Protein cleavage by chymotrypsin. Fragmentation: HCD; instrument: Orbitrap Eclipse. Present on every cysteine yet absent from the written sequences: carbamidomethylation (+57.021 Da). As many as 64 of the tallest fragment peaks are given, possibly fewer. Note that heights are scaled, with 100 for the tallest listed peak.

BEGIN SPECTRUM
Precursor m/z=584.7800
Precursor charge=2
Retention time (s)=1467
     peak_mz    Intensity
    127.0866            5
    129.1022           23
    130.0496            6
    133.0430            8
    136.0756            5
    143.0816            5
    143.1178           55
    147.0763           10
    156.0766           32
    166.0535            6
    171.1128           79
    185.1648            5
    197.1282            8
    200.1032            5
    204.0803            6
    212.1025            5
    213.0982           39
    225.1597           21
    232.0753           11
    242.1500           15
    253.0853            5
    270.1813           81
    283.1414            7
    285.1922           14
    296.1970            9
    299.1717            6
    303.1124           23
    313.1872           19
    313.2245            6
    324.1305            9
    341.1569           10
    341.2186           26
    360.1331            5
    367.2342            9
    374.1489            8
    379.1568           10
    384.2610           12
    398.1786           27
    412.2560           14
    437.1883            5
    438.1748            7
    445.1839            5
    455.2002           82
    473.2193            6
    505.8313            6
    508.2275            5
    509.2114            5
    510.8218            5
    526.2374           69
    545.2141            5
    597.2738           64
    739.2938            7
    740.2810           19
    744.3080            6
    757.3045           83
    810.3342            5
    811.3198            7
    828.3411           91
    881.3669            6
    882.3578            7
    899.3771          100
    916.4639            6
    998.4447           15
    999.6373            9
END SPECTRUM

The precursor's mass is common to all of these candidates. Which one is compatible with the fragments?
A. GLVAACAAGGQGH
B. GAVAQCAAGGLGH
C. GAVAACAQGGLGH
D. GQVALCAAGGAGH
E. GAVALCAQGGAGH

A

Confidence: almost certain, 99%
Ion assignments:
* 156.0766 = y1
* 213.0982 = y2
* 341.1569 = y3
* 398.1786 = y4
* 455.2002 = y5
* 526.2374 = y6
* 597.2738 = y7
* 757.3045 = y8
* 379.1568 = y8(2+)
* 828.3411 = y9
* 899.3771 = y10
* 998.4447 = y11
* 171.1128 = b2
* 270.1813 = b3
* 341.2186 = b4
* 412.2560 = b5
* 324.1305 = y3-NH3
* 438.1748 = y5-NH3
* 509.2114 = y6-NH3
* 740.2810 = y8-NH3
* 811.3198 = y9-NH3
* 882.3578 = y10-NH3
* 143.1178 = a2
* 313.2245 = a4
* 384.2610 = a5
* 143.0816 = internal-AA
* 200.1032 = internal-AAG
* 204.0803 = internal-AC-CO
* 232.0753 = internal-AC
* 242.1500 = internal-VAA
* 303.1124 = internal-AAC
* 360.1331 = internal-CAAG
* 374.1489 = internal-AACA
* 133.0430 = immonium C(cam)